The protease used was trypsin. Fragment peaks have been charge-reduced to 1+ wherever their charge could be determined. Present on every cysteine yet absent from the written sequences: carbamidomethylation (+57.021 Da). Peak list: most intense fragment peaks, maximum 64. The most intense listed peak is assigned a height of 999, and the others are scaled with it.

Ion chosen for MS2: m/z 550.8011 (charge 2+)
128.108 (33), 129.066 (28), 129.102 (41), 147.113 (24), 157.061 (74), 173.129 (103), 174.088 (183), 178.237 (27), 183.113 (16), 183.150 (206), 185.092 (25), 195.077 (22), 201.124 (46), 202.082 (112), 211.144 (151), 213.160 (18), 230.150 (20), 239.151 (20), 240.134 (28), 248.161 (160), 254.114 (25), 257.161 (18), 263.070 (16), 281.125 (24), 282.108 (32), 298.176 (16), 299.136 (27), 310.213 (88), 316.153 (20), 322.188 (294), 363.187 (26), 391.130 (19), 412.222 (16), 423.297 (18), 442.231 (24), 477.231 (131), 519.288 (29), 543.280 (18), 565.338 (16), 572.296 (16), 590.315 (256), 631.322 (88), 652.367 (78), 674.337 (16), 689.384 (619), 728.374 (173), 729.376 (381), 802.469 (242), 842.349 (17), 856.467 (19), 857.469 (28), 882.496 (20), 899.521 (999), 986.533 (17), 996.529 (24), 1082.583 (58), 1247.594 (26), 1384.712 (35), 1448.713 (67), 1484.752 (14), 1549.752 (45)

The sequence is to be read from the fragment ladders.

Given a precursor m/z of 550.8011 and a charge of 2+, the neutral mass equals 1099.588 Da.

From the C-terminus, the y series, with water plus one proton (19.018) as its origin:
y1 147.113: +128.095 = K
y2 248.161: +101.048 = T
y3 363.187: +115.026 = D
y4 477.231: +114.044 = N
y5 590.315: +113.084 = L/I
y6 689.384: +99.069 = V
y7 802.469: +113.085 = L/I
y8 899.521: +97.052 = P
Last y ion to MH+: 201.07 = a gap consistent with N + S

In the b series, reading runs from the N-terminus and begins at a proton (1.007):
b2 202.082: +201.075 = a gap consistent with N + S
b3 299.136: +97.054 = P
b4 412.222: +113.086 = L/I

These singly charged ions give only part of the sequence: {201.075}PLVLNDTK. L stands for leucine or isoleucine, which have the same mass.

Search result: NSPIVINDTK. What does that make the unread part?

Gap 201.075 -> NS (201.075)
Peptide mass: 1099.587 Da (calculated).

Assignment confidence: 0.99
Fragment matches: 147.113 -> y1; 248.161 -> y2; 363.187 -> y3; 477.231 -> y4; 590.315 -> y5; 689.384 -> y6; 802.469 -> y7; 899.521 -> y8; 202.082 -> b2; 299.136 -> b3; 412.222 -> b4; 129.102 -> y1-H2O; 230.150 -> y2-H2O; 882.496 -> y8-NH3; 281.125 -> b3-H2O; 282.108 -> b3-NH3; 174.088 -> a2; 183.150 -> int(PI-CO); 185.092 -> int(SP); 211.144 -> int(PI); 213.160 -> int(IV); 298.176 -> int(SPI); 310.213 -> int(PIV); 423.297 -> int(PIVI); 442.231 -> int(VIND); 652.367 -> int(PIVIND)